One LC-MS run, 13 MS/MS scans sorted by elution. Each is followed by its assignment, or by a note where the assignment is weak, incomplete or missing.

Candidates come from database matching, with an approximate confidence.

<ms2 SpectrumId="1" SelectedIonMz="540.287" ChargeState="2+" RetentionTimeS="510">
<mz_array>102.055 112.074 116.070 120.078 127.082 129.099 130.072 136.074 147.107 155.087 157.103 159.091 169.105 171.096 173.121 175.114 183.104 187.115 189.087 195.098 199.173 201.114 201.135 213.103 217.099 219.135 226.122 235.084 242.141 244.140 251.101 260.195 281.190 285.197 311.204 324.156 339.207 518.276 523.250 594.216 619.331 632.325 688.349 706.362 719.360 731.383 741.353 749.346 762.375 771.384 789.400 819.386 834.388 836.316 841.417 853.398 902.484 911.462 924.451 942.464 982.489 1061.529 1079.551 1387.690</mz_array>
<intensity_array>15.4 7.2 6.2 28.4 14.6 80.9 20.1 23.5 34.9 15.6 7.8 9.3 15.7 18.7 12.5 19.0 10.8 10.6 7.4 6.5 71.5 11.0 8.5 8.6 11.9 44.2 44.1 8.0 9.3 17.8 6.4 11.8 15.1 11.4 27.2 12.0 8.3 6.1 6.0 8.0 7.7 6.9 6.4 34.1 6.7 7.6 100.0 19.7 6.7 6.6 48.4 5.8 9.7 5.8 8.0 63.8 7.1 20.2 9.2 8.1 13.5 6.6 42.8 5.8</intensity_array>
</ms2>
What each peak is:
102.055: imm E
260.195: y2
518.276: y4
619.331: y5
688.349: y6-H2O
706.362: y6
789.400: y7-CH4SO
853.398: y7
902.484: y8-CH4SO
Peptide call: LIM[Oxidation]STEEIK
Conf.: 0.70
Competing matches: LLM[Oxidation]STEEIK 0.15

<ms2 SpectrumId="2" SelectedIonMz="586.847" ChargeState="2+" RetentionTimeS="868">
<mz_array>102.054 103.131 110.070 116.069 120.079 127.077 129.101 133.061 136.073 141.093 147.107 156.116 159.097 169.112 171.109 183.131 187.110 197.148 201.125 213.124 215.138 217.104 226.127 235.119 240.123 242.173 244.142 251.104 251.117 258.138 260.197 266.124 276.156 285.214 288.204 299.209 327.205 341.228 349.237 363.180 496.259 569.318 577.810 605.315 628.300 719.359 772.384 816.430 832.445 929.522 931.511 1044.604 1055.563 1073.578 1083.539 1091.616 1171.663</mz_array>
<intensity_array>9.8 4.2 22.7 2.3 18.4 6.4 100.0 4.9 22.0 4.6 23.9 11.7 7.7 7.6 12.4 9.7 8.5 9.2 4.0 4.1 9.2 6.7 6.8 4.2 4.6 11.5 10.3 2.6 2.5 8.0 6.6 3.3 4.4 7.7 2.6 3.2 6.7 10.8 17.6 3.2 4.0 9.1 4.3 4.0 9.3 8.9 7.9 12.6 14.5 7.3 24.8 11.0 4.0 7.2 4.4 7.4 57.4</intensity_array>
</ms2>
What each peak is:
102.054: imm E
276.156: y2
605.315: y5
719.359: y6
832.445: y7
931.511: y8
1044.604: y9
Peptide call: KLVINSLEEK
Conf.: 0.90
Cleavages seen: 6 of 9

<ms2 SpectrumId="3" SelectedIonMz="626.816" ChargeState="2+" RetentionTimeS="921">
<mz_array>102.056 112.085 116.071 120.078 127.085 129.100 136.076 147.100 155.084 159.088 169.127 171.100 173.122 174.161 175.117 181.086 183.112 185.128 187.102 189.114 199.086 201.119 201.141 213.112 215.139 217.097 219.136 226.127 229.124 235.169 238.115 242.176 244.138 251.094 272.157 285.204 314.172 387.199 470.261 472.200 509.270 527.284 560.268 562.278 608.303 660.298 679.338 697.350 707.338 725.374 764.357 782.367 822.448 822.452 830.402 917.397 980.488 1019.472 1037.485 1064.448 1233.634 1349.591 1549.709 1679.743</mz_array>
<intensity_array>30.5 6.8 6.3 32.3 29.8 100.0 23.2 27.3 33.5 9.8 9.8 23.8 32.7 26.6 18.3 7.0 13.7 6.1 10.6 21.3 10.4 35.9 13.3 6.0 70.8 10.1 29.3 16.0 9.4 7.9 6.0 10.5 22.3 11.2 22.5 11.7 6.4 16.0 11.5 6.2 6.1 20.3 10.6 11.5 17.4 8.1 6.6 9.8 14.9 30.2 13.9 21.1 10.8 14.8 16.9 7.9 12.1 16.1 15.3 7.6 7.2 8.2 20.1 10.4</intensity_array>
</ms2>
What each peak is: nothing assigned
Peptide call: unidentified

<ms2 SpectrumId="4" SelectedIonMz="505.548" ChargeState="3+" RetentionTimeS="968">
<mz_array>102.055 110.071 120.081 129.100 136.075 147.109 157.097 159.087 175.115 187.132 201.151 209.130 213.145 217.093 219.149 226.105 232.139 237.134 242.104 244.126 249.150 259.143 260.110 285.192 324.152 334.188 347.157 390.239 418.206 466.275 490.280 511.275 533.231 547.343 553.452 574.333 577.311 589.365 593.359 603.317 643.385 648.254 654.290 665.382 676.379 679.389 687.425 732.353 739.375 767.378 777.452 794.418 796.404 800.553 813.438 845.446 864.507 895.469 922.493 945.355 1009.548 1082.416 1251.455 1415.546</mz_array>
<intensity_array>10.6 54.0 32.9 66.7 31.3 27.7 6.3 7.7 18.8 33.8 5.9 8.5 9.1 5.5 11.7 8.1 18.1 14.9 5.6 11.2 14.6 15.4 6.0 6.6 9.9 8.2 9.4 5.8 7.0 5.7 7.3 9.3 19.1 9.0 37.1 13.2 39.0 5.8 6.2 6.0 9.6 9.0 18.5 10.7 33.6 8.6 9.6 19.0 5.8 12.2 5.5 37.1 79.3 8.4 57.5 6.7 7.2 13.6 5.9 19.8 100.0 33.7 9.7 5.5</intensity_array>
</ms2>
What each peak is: nothing assigned
Peptide call: no reliable match

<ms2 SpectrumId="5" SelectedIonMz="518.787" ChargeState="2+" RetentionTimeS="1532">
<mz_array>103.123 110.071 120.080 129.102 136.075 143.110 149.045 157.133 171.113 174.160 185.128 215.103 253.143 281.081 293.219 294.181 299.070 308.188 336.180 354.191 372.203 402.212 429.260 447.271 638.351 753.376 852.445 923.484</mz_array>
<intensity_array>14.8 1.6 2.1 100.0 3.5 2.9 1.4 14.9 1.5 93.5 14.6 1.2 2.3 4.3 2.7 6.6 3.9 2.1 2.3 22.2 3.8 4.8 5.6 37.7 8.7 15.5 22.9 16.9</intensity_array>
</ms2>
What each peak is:
120.080: imm F
129.102: y1-H2O
157.133: a2
185.128: b2
294.181: y2
372.203: b7++
753.376: y6
852.445: y7
923.484: y8
Peptide call: IAVSEDKFK
Conf.: 0.80

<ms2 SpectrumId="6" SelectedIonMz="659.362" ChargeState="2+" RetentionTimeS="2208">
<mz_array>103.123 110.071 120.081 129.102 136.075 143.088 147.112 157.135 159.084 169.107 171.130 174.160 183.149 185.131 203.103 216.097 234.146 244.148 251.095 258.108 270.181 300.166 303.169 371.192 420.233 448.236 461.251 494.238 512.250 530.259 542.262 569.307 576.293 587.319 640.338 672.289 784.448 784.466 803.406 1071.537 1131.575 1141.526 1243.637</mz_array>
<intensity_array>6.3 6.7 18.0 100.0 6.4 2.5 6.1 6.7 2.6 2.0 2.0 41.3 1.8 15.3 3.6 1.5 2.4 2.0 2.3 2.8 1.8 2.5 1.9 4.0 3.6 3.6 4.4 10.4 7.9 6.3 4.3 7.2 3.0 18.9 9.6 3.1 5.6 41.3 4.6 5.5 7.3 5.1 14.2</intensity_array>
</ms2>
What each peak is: nothing assigned
Peptide call: none found

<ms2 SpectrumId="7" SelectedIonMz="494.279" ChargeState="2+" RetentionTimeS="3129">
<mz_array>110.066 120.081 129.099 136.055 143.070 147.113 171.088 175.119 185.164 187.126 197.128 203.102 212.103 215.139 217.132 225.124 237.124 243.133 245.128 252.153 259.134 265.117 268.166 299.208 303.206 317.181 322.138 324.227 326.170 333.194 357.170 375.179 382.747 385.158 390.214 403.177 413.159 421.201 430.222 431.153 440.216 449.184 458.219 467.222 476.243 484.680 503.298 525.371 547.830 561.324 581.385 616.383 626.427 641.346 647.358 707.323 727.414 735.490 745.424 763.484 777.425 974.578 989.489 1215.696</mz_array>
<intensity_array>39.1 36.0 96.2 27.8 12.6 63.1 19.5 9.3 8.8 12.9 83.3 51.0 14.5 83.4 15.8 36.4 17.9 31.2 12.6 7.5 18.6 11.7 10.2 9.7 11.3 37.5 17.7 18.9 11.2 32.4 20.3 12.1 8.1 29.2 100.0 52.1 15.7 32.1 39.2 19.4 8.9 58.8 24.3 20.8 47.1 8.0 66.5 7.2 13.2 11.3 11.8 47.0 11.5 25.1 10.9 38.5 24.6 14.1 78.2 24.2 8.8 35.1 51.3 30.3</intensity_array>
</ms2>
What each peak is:
147.113: y1
215.139: a2
225.124: b2-H2O
243.133: b2
252.153: y4++
333.194: y2
390.214: y3
503.298: y4
616.383: y5
727.414: y6-H2O
745.424: y6
Peptide call: ELELLGWK
Conf.: 0.95
Cleavages seen: 6 of 7

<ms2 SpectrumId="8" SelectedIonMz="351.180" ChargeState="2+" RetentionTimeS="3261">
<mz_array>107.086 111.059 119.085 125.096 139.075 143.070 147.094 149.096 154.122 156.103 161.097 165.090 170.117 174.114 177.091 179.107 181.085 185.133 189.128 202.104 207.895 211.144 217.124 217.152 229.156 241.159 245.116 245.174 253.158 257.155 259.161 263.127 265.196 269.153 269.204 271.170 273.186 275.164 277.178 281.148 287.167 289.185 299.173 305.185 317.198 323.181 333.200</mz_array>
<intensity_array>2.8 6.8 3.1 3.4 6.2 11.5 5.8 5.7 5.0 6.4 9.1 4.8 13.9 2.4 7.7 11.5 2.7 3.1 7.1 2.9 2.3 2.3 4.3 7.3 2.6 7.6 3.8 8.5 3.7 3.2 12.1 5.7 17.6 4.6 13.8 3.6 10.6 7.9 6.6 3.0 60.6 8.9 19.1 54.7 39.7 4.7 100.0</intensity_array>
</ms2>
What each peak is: nothing assigned
Peptide call: no confident match

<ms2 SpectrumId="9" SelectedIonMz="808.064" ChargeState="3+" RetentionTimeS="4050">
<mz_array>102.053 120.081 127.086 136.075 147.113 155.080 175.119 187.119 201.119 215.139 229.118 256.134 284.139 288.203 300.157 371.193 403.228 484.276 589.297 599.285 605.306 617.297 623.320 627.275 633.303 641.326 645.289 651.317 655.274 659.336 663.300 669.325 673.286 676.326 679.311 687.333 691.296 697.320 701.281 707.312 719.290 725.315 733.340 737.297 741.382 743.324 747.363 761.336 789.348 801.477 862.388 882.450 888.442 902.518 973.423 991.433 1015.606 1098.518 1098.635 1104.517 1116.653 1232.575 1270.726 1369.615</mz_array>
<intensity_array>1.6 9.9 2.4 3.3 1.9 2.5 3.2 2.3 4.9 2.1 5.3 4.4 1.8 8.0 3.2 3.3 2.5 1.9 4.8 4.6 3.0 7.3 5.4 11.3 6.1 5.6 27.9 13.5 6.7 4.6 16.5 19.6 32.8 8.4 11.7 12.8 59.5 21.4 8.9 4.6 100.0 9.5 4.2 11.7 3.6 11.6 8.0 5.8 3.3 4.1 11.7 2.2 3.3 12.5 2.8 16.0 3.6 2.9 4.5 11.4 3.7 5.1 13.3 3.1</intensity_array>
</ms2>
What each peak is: nothing assigned
Peptide call: unidentified
Some peaks fit a peptide that may have been co-isolated: VEAALADAFSTLQIEDASADDLR/3 at m/z 807.73, with y1 175.119, b2 229.118, y2 288.203, b3 300.157, b4 371.193, y3 403.228, b5 484.276, y5 589.297, y6 676.326, b8 741.382, y7 747.363, y8 862.388, b9 888.442, y9 991.433, y10 1104.517, y11 1232.575

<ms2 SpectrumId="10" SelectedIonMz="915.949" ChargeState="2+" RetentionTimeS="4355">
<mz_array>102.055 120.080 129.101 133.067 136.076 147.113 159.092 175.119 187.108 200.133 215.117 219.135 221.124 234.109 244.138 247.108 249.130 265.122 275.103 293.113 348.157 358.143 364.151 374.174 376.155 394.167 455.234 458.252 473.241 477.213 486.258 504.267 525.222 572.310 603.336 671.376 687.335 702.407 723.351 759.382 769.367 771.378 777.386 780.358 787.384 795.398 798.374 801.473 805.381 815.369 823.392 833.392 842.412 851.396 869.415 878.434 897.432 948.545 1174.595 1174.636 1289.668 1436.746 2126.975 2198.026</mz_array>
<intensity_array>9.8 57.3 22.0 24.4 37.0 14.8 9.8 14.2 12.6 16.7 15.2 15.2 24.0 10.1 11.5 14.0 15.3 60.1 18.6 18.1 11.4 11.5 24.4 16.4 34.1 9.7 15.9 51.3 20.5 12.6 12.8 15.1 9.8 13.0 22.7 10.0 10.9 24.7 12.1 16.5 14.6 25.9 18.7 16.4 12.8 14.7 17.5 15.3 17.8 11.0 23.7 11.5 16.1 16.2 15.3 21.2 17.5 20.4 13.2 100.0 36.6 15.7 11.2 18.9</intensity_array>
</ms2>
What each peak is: nothing assigned
Peptide call: no peptide assigned

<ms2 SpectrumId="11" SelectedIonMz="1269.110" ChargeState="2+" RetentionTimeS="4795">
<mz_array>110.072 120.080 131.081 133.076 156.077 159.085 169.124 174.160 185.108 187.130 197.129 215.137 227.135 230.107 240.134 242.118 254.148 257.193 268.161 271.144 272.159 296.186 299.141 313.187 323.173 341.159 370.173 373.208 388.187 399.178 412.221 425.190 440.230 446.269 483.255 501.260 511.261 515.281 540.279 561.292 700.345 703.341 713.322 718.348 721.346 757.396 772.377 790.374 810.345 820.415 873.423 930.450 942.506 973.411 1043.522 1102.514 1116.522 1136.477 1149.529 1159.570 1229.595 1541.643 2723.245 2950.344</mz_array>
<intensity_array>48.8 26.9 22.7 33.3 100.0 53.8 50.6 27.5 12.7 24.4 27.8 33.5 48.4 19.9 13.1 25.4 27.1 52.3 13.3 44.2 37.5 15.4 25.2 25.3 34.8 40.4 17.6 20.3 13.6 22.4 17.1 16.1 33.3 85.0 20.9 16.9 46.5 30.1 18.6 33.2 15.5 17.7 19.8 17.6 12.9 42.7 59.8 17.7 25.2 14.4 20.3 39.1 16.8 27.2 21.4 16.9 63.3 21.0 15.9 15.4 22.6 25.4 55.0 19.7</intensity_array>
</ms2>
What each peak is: nothing assigned
Peptide call: no reliable match

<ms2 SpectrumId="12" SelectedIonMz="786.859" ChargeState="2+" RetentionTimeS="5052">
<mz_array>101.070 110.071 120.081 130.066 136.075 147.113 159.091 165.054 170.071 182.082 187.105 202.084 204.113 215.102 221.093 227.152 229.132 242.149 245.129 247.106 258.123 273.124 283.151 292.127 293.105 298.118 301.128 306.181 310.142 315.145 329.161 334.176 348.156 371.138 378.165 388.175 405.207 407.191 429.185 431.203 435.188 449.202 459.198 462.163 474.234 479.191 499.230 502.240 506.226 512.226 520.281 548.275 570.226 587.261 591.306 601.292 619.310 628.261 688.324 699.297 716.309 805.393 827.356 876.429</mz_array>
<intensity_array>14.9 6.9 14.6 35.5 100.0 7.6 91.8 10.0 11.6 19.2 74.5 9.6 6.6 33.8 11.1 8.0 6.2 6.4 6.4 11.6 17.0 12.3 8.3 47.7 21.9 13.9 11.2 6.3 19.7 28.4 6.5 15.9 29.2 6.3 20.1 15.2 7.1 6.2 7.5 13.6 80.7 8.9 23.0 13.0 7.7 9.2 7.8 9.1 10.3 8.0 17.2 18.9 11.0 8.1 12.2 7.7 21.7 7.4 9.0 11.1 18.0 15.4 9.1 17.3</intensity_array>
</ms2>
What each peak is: nothing assigned
Peptide call: no confident match

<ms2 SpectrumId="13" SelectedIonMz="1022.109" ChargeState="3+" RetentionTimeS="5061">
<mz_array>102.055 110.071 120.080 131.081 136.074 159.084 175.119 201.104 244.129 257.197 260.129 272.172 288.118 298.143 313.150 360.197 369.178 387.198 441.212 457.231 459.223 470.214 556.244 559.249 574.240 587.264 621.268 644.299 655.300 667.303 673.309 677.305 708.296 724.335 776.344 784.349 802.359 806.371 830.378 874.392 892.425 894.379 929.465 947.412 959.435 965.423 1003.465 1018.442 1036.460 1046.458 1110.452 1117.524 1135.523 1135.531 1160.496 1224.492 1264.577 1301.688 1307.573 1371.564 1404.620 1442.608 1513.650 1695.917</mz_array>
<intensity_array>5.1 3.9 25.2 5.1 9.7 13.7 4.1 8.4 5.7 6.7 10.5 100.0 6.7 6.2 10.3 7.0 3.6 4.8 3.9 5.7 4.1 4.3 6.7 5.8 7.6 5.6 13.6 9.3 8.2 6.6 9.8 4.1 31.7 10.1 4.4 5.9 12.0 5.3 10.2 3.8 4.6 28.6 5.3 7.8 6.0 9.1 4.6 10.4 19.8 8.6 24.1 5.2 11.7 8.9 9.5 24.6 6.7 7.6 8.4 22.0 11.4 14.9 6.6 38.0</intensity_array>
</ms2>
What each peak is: nothing assigned
Peptide call: no confident match

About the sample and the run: Peptides were produced with trypsin as the protease.